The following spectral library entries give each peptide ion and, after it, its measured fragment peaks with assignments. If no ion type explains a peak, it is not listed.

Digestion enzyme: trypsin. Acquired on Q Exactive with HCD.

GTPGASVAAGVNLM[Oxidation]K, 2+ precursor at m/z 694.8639
129.102 23 y1-H2O
130.086 8 y1-NH3
147.112 16 y1
159.076 7 b2
226.118 28 PGA internal
238.117 4 b3-H2O
294.146 8 y2
295.138 9 b4-H2O
313.149 11 b4
366.175 9 b5-H2O
384.186 5 b5
407.229 5 y3
412.218 11 PGASV internal
453.208 6 b6-H2O
483.255 7 PGASVA internal
521.274 11 y4
552.278 7 b7-H2O
583.827 25 y13-CH4SO 2+
606.826 6 y13-H2O 2+
615.827 100 y13 2+
677.368 19 y6
685.855 15 parent-H2O 2+
748.399 22 y7
755.442 11 y8-CH4SO
819.435 39 y8
918.501 13 y9
941.544 7 y10-CH4SO
1005.536 20 y10
1076.583 6 y11
1133.592 9 y12
Probability: 99%